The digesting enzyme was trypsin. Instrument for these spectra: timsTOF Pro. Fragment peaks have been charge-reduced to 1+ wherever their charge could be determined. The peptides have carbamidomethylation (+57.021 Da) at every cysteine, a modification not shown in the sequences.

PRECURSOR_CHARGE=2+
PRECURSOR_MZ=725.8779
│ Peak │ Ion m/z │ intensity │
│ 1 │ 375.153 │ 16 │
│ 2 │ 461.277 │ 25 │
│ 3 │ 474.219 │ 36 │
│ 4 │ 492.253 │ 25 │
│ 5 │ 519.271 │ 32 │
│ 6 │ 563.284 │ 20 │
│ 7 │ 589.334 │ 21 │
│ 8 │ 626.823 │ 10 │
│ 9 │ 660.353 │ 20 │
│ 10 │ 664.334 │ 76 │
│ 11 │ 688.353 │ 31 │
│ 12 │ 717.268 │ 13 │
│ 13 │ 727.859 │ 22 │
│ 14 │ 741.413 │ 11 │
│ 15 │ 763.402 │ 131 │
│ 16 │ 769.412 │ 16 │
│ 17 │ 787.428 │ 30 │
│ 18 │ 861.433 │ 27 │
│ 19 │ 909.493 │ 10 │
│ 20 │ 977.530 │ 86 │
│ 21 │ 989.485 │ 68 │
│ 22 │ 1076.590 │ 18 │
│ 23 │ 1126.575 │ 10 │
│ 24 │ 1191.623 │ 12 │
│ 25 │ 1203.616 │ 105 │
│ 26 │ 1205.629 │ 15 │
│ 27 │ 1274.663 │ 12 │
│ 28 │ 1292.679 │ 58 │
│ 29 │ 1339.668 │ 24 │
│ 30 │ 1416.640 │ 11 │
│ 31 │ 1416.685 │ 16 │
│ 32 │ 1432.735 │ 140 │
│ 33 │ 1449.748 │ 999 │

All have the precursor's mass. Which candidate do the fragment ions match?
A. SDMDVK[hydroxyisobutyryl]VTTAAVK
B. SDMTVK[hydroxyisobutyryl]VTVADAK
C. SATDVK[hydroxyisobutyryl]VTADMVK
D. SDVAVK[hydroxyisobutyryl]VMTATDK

Answer: C
b and y ions matched to peaks: 0 for A, 0 for B, 12 for C and 0 for D.

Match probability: 0.90
Fragment ions:
492.25 y4
563.28 y5
664.33 y6
763.40 y7
977.53 y8
1076.59 y9
1191.62 y10
1292.68 y11
375.15 b4
474.22 b5
688.35 b6
787.43 b7
1274.66 y11-18
769.41 b7-18
660.35 a6